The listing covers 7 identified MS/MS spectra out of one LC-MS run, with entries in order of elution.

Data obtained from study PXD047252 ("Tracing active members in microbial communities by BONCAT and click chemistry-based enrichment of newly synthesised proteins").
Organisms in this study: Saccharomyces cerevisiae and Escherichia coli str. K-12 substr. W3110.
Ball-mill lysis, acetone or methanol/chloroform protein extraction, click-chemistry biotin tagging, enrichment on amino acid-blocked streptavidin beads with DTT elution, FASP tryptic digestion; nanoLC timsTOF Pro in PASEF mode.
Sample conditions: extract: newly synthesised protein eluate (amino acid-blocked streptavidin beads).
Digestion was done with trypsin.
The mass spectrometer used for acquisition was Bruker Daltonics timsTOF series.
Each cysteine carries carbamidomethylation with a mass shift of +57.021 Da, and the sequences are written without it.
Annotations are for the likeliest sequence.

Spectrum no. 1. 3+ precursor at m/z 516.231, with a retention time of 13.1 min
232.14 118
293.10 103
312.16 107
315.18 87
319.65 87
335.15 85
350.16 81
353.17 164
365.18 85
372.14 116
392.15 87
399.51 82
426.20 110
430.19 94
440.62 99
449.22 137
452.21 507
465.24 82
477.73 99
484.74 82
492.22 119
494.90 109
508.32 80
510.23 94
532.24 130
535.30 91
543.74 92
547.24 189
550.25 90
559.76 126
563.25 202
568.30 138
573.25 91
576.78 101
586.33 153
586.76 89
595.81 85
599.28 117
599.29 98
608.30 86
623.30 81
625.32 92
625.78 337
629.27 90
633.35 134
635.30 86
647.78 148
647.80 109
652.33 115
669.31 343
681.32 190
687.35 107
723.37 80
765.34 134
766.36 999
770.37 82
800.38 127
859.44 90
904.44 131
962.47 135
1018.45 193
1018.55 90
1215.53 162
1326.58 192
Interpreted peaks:
232.14 y2+
312.16 int. PVD
426.20 int. NPVD
449.22 int. PVDH
452.21 y9++
494.90 parent-CH4SO+++
510.23 parent-H2O+++
532.24 y6+
550.25 y11-H2O++
599.28 y12-NH3++
669.31 y7+
766.36 y8+
1018.45 y10+
Shortlist: {"AM(ox)NPVDHPHGGGEGR": "90%"}
Elemental formula: C62H95N23O22S; Protein: Large ribosomal subunit protein uL2 (rplB, P60424); Order not fixed by the main ion series: A1-V5, G10-E13, G14-R15

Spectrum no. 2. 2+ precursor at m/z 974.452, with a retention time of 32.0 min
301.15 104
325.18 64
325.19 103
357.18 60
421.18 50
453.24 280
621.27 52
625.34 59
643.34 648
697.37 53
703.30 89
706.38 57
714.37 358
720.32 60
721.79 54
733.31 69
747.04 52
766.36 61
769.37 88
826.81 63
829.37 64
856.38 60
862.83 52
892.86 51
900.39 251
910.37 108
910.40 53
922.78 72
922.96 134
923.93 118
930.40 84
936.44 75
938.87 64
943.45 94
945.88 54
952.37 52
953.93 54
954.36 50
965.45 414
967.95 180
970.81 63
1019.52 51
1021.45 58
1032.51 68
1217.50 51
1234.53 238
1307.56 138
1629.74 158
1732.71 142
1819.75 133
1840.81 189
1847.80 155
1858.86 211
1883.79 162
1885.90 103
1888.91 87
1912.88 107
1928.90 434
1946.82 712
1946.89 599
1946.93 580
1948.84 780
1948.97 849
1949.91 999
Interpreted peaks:
301.15 y3-H2O+
453.24 int. PNIQ
621.27 b7+
625.34 y6-H2O+
643.34 y6+
703.30 b8-NH3+
714.37 y7+
720.32 b8+
965.45 parent-H2O++
1217.50 b14-NH3+
1234.53 b14+
1629.74 b18+
1840.81 b20-H2O+
1858.86 b20+
Shortlist: {"YGASAGNVGDEGGVAPNIQTA": "90%"}
Elemental formula: C81H126N24O32; Order not fixed by the main ion series: Y1-N7, G9-V14, P16-I18, Q19-T20

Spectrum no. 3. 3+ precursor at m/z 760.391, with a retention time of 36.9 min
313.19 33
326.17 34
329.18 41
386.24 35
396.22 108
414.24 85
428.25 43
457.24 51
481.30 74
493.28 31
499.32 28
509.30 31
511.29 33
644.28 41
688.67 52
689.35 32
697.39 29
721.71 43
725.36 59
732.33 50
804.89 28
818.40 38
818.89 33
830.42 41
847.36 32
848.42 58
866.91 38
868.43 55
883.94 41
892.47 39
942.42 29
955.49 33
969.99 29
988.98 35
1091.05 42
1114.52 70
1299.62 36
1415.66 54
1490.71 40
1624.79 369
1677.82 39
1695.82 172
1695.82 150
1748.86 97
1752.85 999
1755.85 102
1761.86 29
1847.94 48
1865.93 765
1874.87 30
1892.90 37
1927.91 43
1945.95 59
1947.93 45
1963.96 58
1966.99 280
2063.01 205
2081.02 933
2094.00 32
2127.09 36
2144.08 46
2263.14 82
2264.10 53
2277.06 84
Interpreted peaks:
313.19 b3+
326.17 int. PID
329.18 int. NTL
386.24 a4+
396.22 b4-H2O+
414.24 b4+
428.25 int. VNTL
509.30 b5-H2O+
511.29 int. PIDGK
732.33 y7+
847.36 y8+
848.42 y17++
868.43 y18-NH3++
942.42 y9-H2O+
1114.52 y11+
1299.62 y13+
1624.79 y16+
1677.82 y17-H2O+
1695.82 y17+
1752.85 y18+
1847.94 y19-H2O+
1865.93 y19+
1966.99 y20+
2063.01 y21-H2O+
2081.02 y21+
2144.08 b22-H2O+
Shortlist: {"VVNTLGAPIDGKGPLDHDGFSAV": "90%"}
Elemental formula: C101H159N27O33; Protein: ATP synthase subunit alpha (atpA, P0ABB2); Order not fixed by the main ion series: P8-D10, G11-K12, G13-L15, H17-V23

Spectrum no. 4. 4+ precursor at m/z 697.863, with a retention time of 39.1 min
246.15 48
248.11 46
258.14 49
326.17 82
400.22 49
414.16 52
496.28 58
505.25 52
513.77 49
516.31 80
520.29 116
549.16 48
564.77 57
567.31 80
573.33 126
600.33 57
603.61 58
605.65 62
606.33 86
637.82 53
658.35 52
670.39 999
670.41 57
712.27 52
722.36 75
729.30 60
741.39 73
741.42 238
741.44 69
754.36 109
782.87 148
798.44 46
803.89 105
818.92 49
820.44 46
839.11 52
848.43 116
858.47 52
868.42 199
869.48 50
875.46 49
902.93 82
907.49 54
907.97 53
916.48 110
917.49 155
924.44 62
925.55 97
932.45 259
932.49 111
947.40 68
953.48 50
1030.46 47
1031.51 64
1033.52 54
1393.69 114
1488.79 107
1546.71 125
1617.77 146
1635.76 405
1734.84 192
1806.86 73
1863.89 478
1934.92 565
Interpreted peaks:
326.17 int. PID
400.22 y3-NH3+
496.28 int. PGVIE
516.31 y4+
573.33 y5+
670.39 y6+
741.42 y7+
782.87 b16++
875.46 y17-H2O++
925.55 y9+
932.45 b19++
1546.71 b16-H2O+
1617.77 b17-H2O+
1635.76 b17+
1734.84 b18+
1863.89 b19+
1934.92 b20+
Shortlist: {"GAPIDGKGPLDHDGFSAVEAIAPGVIER": "90%"}
Elemental formula: C123H194N34O40; Protein: ATP synthase subunit alpha (atpA, P0ABB2); Order not fixed by the main ion series: G1-S16, V25-R28

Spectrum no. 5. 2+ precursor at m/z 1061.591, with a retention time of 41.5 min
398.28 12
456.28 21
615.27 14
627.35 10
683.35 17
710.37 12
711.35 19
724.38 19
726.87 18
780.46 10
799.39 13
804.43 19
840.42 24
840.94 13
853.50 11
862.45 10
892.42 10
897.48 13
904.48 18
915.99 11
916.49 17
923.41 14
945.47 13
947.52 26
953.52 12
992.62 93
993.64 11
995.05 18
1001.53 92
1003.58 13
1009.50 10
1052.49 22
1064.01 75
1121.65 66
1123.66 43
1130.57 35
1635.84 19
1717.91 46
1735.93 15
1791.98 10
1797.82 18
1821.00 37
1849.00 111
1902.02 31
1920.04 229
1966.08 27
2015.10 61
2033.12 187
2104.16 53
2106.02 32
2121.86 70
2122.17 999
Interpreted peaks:
398.28 b4+
780.46 b8+
904.48 y10+
915.99 b19-H2O++
916.49 b19-NH3++
992.62 b10+
1001.53 y11+
1121.65 b11+
1130.57 y12+
1717.91 b18-H2O+
1735.93 b18+
1821.00 a19+
1849.00 b19+
1902.02 b20-H2O+
1920.04 b20+
1966.08 y20+
2015.10 b21-H2O+
2033.12 b21+
2122.17 parent+
Shortlist: {"GVLKPGVELVEPTSGNTGIALA": "90%"}
Elemental formula: C94H160N24O31; Protein: Cysteine synthase A (cysK, P0ABK6); Order not fixed by the main ion series: G1-V2, L3-K4, P5-E8, L9-V10, T13-G18

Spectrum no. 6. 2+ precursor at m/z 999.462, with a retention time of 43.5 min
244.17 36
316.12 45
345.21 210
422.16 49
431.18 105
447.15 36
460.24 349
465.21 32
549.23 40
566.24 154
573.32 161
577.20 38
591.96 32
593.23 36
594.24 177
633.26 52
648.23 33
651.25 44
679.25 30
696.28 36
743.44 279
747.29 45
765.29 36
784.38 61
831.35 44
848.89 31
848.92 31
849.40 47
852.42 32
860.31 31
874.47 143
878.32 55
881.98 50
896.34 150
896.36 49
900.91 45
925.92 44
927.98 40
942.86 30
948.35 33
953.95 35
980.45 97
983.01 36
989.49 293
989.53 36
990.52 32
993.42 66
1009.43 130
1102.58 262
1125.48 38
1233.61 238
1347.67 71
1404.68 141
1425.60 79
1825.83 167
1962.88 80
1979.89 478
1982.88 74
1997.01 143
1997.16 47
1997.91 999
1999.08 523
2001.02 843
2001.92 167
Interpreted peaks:
345.21 y3+
431.18 b4+
460.24 y4+
566.24 a5+
573.32 y5+
594.24 b5+
633.26 b6-H2O+
651.25 b6+
743.44 y7+
747.29 b7-H2O+
765.29 b7+
784.38 y14++
848.89 y15++
874.47 y8+
896.34 b8+
989.49 y9+
1009.43 b9+
1102.58 y10+
1233.61 y11+
1347.67 y12+
1404.68 y13+
1425.60 b13+
1825.83 y16+
1997.91 parent+
Shortlist: {"ATEEYGNMIDMGILDPTK": "99%"}
Elemental formula: C85H136N20O31S2; Protein: Chaperonin GroEL (groEL, P0A6F7); Order not fixed by the main ion series: A1-T2, G12-I13, P16-K18

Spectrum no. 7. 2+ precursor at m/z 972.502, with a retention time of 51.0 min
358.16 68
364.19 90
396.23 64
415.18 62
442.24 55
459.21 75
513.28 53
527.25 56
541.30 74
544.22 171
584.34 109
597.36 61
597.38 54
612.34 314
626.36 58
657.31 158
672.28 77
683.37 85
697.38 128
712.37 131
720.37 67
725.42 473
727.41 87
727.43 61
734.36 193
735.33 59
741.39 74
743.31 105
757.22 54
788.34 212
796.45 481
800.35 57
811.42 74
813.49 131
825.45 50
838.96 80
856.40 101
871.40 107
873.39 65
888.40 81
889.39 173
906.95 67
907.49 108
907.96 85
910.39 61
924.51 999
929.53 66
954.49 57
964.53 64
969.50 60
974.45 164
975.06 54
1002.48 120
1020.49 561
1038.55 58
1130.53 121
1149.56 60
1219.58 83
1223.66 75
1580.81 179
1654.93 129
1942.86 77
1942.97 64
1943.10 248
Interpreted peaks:
364.19 y3+
415.18 int. PTTD
459.21 int. TDEL
541.30 b5+
544.22 int. PTTDE
584.34 a6+
612.34 b6+
657.31 int. PTTDEL
725.42 b7+
796.45 b8+
907.49 b9-NH3+
924.51 b9+
1002.48 y9-H2O+
1020.49 y9+
1130.53 y10-H2O+
1219.58 y11+
1223.66 b12+
1580.81 b15+
Shortlist: {"VLAEQALAQPTTDELMTL": "90%"}
Elemental formula: C84H142N20O30S; Protein: Phosphoenolpyruvate-protein phosphotransferase (ptsI, P08839); Order not fixed by the main ion series: V1-Q5, P10-T12, D13-L15, M16-L18